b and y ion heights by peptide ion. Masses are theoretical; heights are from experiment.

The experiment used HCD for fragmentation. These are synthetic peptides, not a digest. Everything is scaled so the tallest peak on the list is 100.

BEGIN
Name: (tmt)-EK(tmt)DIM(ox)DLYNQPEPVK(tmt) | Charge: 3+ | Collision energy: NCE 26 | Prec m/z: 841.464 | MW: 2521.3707
    picco 286.702: 5 [y3++]
    picco 376.276: 15 [y1]
    picco 399.750: 15 [y5++]
    picco 416.252: 10 [b3++]
    picco 572.397: 40 [y3]
    picco 603.826: 25 [b6++]
    picco 660.368: 15 [b7++]
    picco 701.440: 5 [y4]
    picco 741.899: 25 [b8++]
    picco 798.492: 100 [y5]
    picco 798.921: 30 [b9++]
    picco 862.950: 95 [b10++]
    picco 975.998: 10 [b12++]
    picco 1040.594: 10 [y7]
END

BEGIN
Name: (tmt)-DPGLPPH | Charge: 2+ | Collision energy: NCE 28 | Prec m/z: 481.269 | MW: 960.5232
    picco 156.077: 27 [y1]
    picco 253.130: 18 [y2]
    picco 345.197: 22 [b1]
    picco 350.182: 59 [y3]
    picco 499.271: 12 [b3]
    picco 612.355: 100 [b4]
    picco 617.341: 9 [y6]
    picco 709.408: 7 [b5]
    picco 806.461: 3 [b6]
END

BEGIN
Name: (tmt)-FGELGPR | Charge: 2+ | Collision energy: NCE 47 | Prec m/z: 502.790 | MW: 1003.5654
    picco 175.119: 38 [y1]
    picco 272.172: 15 [y2]
    picco 329.193: 16 [y3]
    picco 377.239: 23 [b1]
    picco 434.260: 35 [b2]
    picco 442.277: 45 [y4]
    picco 563.303: 100 [b3]
    picco 571.320: 3 [y5]
    picco 628.341: 11 [y6]
    picco 676.387: 14 [b4]
    picco 733.408: 16 [b5]
END

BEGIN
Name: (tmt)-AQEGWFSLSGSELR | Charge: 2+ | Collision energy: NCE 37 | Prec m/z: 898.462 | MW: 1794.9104
    picco 175.119: 84 [y1]
    picco 288.203: 100 [y2]
    picco 301.207: 79 [b1]
    picco 417.246: 5 [y3]
    picco 429.266: 60 [b2]
    picco 504.278: 6 [y4]
    picco 558.308: 60 [b3]
    picco 561.299: 15 [y5]
    picco 615.330: 56 [b4]
    picco 648.331: 21 [y6]
    picco 684.333: 2 [y12++]
    picco 761.415: 12 [y7]
    picco 801.409: 63 [b5]
    picco 848.447: 29 [y8]
    picco 948.478: 39 [b6]
    picco 995.516: 32 [y9]
    picco 1035.510: 40 [b7]
    picco 1148.594: 15 [b8]
    picco 1181.595: 13 [y10]
    picco 1235.626: 10 [b9]
    picco 1238.616: 52 [y11]
    picco 1292.647: 4 [b10]
    picco 1367.659: 23 [y12]
    picco 1379.679: 8 [b11]
    picco 1495.718: 23 [y13]
    picco 1508.722: 14 [b12]
    picco 1621.806: 17 [b13]
END

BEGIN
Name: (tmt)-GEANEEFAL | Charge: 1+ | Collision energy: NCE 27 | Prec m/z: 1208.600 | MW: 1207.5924
    picco 287.192: 5 [b1]
    picco 416.234: 23 [b2]
    picco 487.271: 19 [b3]
    picco 601.314: 25 [b4]
    picco 730.357: 51 [b5]
    picco 859.399: 100 [b6]
    picco 1006.468: 93 [b7]
    picco 1077.505: 91 [b8]
END

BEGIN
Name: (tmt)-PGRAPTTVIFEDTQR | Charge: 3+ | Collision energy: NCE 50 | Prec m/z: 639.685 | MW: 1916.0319
    picco 175.119: 100 [y1]
    picco 270.676: 21 [b3++]
    picco 303.178: 12 [y2]
    picco 306.195: 2 [b4++]
    picco 354.721: 2 [b5++]
    picco 384.244: 19 [b2]
    picco 404.225: 64 [y3]
    picco 455.769: 20 [b7++]
    picco 505.303: 20 [b8++]
    picco 519.252: 15 [y4]
    picco 540.346: 8 [b3]
    picco 561.845: 8 [b9++]
    picco 611.383: 2 [b4]
    picco 648.295: 9 [y5]
    picco 795.363: 15 [y6]
    picco 809.483: 4 [b6]
    picco 908.447: 10 [y7]
    picco 910.531: 8 [b7]
    picco 1007.516: 4 [y8]
    picco 1009.599: 6 [b8]
    picco 1108.563: 2 [y9]
    picco 1209.611: 2 [y10]
    picco 1306.664: 4 [y11]
END

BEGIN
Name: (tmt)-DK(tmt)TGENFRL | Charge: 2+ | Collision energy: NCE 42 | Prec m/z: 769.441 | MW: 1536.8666
    picco 288.203: 17 [y2]
    picco 345.197: 85 [b1]
    picco 430.766: 16 [b4++]
    picco 435.271: 18 [y3]
    picco 495.287: 53 [b5++]
    picco 549.314: 72 [y4]
    picco 552.308: 100 [b6++]
    picco 597.346: 96 [y8++]
    picco 625.843: 26 [b7++]
    picco 702.455: 16 [b2]
    picco 703.893: 30 [b8++]
    picco 735.378: 26 [y6]
    picco 836.426: 30 [y7]
    picco 860.524: 12 [b4]
    picco 989.567: 26 [b5]
    picco 1103.610: 22 [b6]
    picco 1193.684: 46 [y8]
    picco 1250.678: 41 [b7]
END

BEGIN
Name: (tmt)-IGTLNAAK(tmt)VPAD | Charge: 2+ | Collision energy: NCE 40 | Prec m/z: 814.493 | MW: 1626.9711
    picco 205.082: 3 [y2]
    picco 302.135: 18 [y3]
    picco 343.254: 37 [b1]
    picco 400.276: 16 [b2]
    picco 401.203: 2 [y4]
    picco 501.323: 24 [b3]
    picco 614.407: 100 [b4]
    picco 663.929: 21 [b9++]
    picco 712.456: 1 [b10++]
    picco 728.450: 21 [b5]
    picco 747.974: 2 [b11++]
    picco 758.461: 4 [y5]
    picco 799.488: 17 [b6]
    picco 829.498: 4 [y6]
    picco 870.525: 18 [b7]
    picco 900.535: 2 [y7]
    picco 1014.578: 2 [y8]
    picco 1127.662: 1 [y9]
    picco 1227.782: 3 [b8]
    picco 1285.731: 2 [y11]
END

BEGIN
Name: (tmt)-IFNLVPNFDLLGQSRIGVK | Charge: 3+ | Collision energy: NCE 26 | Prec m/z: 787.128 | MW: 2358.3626
    picco 147.113: 5 [y1]
    picco 303.203: 2 [y3]
    picco 343.254: 7 [b1]
    picco 422.754: 5 [y8++]
    picco 479.296: 5 [y9++]
    picco 490.323: 2 [b2]
    picco 535.838: 10 [y10++]
    picco 593.351: 2 [y11++]
    picco 604.366: 24 [b3]
    picco 659.420: 5 [y6]
    picco 666.885: 2 [y12++]
    picco 717.450: 54 [b4]
    picco 772.433: 49 [y14++]
    picco 816.518: 100 [b5]
    picco 844.500: 41 [y8]
    picco 957.584: 20 [y9]
    picco 972.549: 5 [b15++]
    picco 1027.614: 5 [b7]
    picco 1057.602: 5 [b17++]
    picco 1070.668: 10 [y10]
    picco 1107.136: 7 [b18++]
    picco 1185.695: 10 [y11]
    picco 1289.709: 7 [b9]
    picco 1332.763: 5 [y12]
    picco 1446.806: 2 [y13]
    picco 1543.859: 24 [y14]
END